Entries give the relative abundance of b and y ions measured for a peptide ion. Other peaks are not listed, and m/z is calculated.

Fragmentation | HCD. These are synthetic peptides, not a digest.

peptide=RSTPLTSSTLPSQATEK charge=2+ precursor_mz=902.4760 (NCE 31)
147.1128	190 = y1
276.1554	140 = y2
345.1881	50 = b3
377.2031	280 = y3
448.2402	230 = y4
555.3250	40 = b5
574.7933	20 = y11 2+
576.2988	60 = y5
656.3726	80 = b6
663.3308	60 = y6
714.3781	90 = b14 2+
760.3835	600 = y7
830.4366	30 = b8
873.4677	60 = y8
931.4843	190 = b9
1044.5684	1000 = b10
1061.5474	30 = y10
1148.5793	30 = y11
1228.6532	120 = b12
1249.6271	30 = y12
1356.7118	160 = b13
1427.7489	150 = b14
1528.7965	70 = b15
1657.8391	80 = b16

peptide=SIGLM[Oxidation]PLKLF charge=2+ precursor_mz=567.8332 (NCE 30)
166.0863	1000 = y1
201.1234	170 = b2
258.1448	190 = b3
279.1703	110 = y2
371.2289	60 = b4
382.7224	130 = y6 2+
407.2653	130 = y3
439.2644	20 = y7 2+
485.2937	30 = b9 2+
518.2643	60 = b5
617.4021	380 = y5
728.4011	30 = b7
764.4375	140 = y6
934.5430	280 = y8
969.5801	70 = b9

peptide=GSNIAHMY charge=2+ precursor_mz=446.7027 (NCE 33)
145.0608	470 = b2
182.0812	490 = y1
259.1037	250 = b3
313.1216	280 = y2
317.6545	20 = y5 2+
372.1878	50 = b4
443.2249	30 = b5
450.1806	950 = y3
521.2177	1000 = y4
580.2838	50 = b6
634.3018	290 = y5
748.3447	210 = y6

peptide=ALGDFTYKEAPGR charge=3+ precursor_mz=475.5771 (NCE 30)
175.1190	20 = y1
185.1284	110 = b2
329.1932	120 = y3
400.2303	130 = y4
410.7192	30 = y7 2+
461.2431	70 = y8 2+
529.2729	200 = y5
534.7773	200 = y9 2+
592.2908	60 = y10 2+
620.8015	1000 = y11 2+
657.3679	190 = y6
677.3435	120 = y12 2+
820.4312	140 = y7
921.4789	60 = y8

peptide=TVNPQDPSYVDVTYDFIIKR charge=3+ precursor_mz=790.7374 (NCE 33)
175.1190	400 = y1
201.1234	1000 = b2
303.2139	110 = y2
315.1663	370 = b3
338.7289	120 = y5 2+
416.2980	280 = y3
477.7740	140 = y7 2+
528.2979	110 = y8 2+
529.3820	190 = y4
577.8320	100 = y9 2+
635.3455	60 = y10 2+
676.4504	500 = y5
684.8797	100 = y11 2+
766.4114	160 = y12 2+
809.9274	50 = y13 2+
858.4538	900 = y14 2+
915.9673	340 = y15 2+
954.5407	550 = y7
1028.5229	550 = y17 2+
1055.5884	810 = y8
1085.5444	100 = y18 2+
1154.6569	340 = y9
1269.6837	670 = y10
1368.7522	230 = y11
1715.9003	120 = y14

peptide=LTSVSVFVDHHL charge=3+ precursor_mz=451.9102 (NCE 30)
132.1019	60 = y1
215.1390	320 = b2
269.1608	420 = y2
310.6612	40 = y5 2+
384.1954	290 = y6 2+
406.2197	470 = y3
433.7296	80 = y7 2+
477.2456	210 = y8 2+
521.2466	390 = y4
526.7798	90 = y9 2+
570.2958	160 = y10 2+
587.3399	70 = b6
611.8144	40 = b11 2+
620.8196	70 = y11 2+
767.3835	1000 = y6
866.4519	210 = y7
953.4839	660 = y8
1052.5524	70 = y9

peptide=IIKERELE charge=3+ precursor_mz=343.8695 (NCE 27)
148.0604	250 = y1
227.1754	70 = b2
261.1445	20 = y2
320.7107	20 = b5 2+
385.2320	270 = b6 2+
402.2165	610 = y6 2+
441.7740	60 = b7 2+
458.7585	1000 = y7 2+
484.3130	20 = b4
546.2882	70 = y4
675.3308	590 = y5
769.4567	220 = b6
803.4258	300 = y6

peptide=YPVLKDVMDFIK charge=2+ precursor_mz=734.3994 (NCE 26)
147.1128	222 = y1
261.1234	222 = b2
360.1918	333 = b3
407.2653	222 = y3
473.2758	222 = b4
604.3414	111 = y10 2+
604.8046	111 = b10 2+
652.8678	1000 = y11 2+
867.4280	333 = y7
995.5230	333 = y8
1061.5336	222 = b9
1108.6071	333 = y9
1207.6755	222 = y10
1208.6021	222 = b10
1321.6860	111 = b11

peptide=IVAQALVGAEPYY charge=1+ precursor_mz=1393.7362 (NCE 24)
213.1598	10 = b2
284.1969	40 = b3
345.1445	20 = y2
412.2554	110 = b4
442.1973	190 = y3
483.2926	420 = b5
571.2399	60 = y4
596.3766	590 = b6
695.4450	890 = b7
699.2985	30 = y6
752.4665	240 = b8
798.3668	200 = y7
823.5036	540 = b9
911.4509	80 = y8
952.5462	1000 = b10
982.4880	30 = y9
1049.5990	20 = b11
1110.5466	20 = y10
1181.5837	20 = y11
1212.6624	40 = b12

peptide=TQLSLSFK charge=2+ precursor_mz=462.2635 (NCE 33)
147.1128	230 = y1
230.1135	670 = b2
294.1812	330 = y2
343.1976	30 = b3
381.2133	480 = y3
494.2973	180 = y4
581.3293	600 = y5
694.4134	1000 = y6
822.4720	60 = y7